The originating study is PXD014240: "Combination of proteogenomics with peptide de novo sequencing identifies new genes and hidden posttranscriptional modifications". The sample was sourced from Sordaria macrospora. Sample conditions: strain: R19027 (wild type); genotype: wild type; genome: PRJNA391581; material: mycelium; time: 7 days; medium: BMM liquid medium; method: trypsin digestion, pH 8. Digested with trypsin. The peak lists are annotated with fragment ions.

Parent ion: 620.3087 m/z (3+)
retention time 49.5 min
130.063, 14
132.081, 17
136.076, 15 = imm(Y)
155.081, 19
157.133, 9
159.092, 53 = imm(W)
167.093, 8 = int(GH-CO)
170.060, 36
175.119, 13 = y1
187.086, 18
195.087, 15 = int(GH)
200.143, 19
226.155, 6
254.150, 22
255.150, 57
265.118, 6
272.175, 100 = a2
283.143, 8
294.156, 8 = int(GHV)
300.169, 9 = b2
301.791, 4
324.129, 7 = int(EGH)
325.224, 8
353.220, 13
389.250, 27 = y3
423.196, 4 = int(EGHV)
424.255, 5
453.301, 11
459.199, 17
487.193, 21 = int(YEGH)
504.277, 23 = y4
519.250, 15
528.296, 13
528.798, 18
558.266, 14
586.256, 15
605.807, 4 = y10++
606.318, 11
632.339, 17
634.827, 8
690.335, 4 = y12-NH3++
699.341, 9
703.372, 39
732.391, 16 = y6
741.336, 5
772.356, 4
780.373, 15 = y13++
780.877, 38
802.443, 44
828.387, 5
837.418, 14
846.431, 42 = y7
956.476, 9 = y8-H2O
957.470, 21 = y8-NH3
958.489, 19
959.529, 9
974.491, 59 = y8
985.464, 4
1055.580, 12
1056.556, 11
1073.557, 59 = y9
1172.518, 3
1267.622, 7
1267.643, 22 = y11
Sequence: WIYEGHVQNLDDTIR
How sure: 99%
Modified residues: none; Monoisotopic mass: 1857.9010 Da; Share of listed intensity explained: 47%; Bond coverage: 10 of 14; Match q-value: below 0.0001; Species: Sordaria macrospora
Probably mixed in: ALPGVVALSERQ, charge 2, m/z 620.36; its peaks: 519.250 = y4, 632.339 = y5, 703.372 = y6, 802.443 = y7, 1055.580 = y10